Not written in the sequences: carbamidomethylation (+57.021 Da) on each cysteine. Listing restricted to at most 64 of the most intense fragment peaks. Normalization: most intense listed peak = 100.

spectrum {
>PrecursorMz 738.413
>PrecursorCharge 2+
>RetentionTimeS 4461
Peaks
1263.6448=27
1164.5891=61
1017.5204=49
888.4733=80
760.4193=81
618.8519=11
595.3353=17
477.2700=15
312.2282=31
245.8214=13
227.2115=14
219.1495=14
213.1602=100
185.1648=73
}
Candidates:
1. VIVFEGAPSVSATAK	good
Modifications: none
Elemental formula: C67H110N16O21
Calculated monoisotopic mass: 1474.8031 Da
Explained intensity: 88%
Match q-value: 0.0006
From protein: ATP-binding cassette sub-family E member 1 (BV898_09547, A0A1W0WM46)
Location: 540-554
Organism: Hypsibius exemplaris
Observed mass: 1474.811 Da
Order not shown by the fragments: V1-I2, G6-A7, P8-V10, S11-K15
Peak annotations: [(185.1648, "a(2)"), (213.1602, "b(2)"), (312.2282, "b(3)"), (477.2700, "y(5)"), (760.4193, "y(8)"), (888.4733, "y(10)"), (1017.5204, "y(11)"), (1164.5891, "y(12)"), (1263.6448, "y(13)")]

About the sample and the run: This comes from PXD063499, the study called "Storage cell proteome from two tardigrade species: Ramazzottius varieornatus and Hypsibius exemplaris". The study covers Ramazzottius varieornatus and Hypsibius exemplaris. Storage cells from 100 starved adults per replicate isolated in HBSS, filtered (35 µm), processed with iST kit (lysis, trypsin digestion); nanoLC C18 120 min gradient, Orbitrap Exploris 480 with FAIMS (CV -45/-60), DDA HCD. Conditions of this sample: material: storage cells; treatment: starved 48 h. Proteolysis: trypsin. Spectra from Orbitrap Exploris 480, fragmentation method HCD.